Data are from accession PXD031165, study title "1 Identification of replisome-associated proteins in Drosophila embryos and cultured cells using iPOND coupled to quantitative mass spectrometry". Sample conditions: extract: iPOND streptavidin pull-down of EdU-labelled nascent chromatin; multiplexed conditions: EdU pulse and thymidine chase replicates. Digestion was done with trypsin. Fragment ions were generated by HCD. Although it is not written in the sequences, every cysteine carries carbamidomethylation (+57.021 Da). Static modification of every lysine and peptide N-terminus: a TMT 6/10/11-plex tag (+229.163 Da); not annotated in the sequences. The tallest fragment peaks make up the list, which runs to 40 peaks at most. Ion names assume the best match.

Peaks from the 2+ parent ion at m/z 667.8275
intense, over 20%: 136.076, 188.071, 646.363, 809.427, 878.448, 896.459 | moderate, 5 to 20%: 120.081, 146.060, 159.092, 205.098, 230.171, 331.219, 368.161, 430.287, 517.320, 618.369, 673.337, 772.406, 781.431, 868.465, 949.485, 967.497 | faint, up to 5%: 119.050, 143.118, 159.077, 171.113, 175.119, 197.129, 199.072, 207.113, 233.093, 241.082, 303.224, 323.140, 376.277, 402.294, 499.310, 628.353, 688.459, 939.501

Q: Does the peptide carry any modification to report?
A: No, there is none to report.

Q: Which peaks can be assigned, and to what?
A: {"y1 +W": 205.098, "y2 +Y": 368.161, "b1 +T": 331.219, "b2 +V": 430.287, "b3 +S": 517.320, "b4 +E": 646.363, "b5 +Y": 809.427, "b6 +S": 896.459, "b7 +A": 967.497, "b3-H2O": 499.310, "b4-H2O": 628.353, "b6-H2O": 878.448, "b7-H2O": 949.485, "a1": 303.224, "a2": 402.294, "a4": 618.369, "a5": 781.431, "a6": 868.465, "a7": 939.501, "int(SA)": 159.077, "Y immonium": 136.076, "W immonium": 159.092, "cleaved tag": 230.171}

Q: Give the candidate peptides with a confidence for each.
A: TVSEYSAYW [99%]

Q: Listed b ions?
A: b1, b2, b3, b4, b5, b6 and b7.

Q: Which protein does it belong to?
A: Pyruvate carboxylase (Pcb, Q0E9E2), residues 849 to 857 (not unique: other genes encoding it, 1).